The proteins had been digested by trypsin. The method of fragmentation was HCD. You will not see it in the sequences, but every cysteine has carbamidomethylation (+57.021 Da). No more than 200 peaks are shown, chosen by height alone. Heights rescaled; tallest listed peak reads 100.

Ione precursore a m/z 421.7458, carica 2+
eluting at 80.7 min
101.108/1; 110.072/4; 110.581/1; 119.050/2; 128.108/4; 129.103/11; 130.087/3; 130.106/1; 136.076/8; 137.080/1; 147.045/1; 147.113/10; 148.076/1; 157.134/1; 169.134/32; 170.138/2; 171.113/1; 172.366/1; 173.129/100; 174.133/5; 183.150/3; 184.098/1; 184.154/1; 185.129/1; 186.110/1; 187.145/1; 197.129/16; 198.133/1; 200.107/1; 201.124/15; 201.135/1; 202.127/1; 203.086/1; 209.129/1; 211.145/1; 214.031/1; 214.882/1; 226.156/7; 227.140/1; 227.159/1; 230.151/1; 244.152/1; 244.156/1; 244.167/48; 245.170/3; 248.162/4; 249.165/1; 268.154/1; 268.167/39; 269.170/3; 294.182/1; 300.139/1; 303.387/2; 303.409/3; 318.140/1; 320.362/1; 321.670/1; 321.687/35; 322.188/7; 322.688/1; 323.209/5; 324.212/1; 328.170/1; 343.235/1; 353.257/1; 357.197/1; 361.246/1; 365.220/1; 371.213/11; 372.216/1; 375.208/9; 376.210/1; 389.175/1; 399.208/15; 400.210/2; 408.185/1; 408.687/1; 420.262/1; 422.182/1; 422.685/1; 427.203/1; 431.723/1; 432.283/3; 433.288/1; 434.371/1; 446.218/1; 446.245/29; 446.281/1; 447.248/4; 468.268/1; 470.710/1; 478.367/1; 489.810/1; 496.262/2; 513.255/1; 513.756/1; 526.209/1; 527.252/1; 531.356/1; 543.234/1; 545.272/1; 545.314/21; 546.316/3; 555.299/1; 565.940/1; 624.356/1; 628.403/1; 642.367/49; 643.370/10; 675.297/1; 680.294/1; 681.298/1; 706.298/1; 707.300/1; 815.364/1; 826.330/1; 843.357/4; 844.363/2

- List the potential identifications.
  SLPVAMPK
Confidence: 0.99

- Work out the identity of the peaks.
  imm. K 101.108
y1-H2O 129.103
y1-NH3 130.087
y1-H2O isotope 130.106
y1 147.113
int(PV-CO) 169.134
int(PV-CO) isotope 170.138
int(VA) 171.113
a2 173.129
a2 isotope 174.133
int(LP-CO) 183.150
int(LP-CO) isotope 184.154
int(PV) 197.129
int(PV) isotope 198.133
b2 201.124
b2 isotope 202.127
int(AM) 203.086
int(LP) 211.145
y2-H2O 226.156
y2-NH3 227.140
y2-H2O isotope 227.159
y2 244.167
y2 isotope 245.170
int(PVA) 268.167
int(PVA) isotope 269.170
int(AMP) 300.139
y6²⁺ 321.687
y6²⁺ isotope 322.188
y6²⁺ 2nd isotope 322.688
y3-H2O 357.197
y3 375.208
y3 isotope 376.210
int(PVAM) 399.208
int(PVAM) isotope 400.210
y4 446.245
y4 isotope 447.248
int(PVAMP) 496.262
y5 545.314
y5 isotope 546.316
y6 642.367
y6 isotope 643.370

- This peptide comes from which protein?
  RH26422p (CG34330-RA, Q8SXF6), residues 74 to 81; the same sequence is also encoded elsewhere (other genes: 1).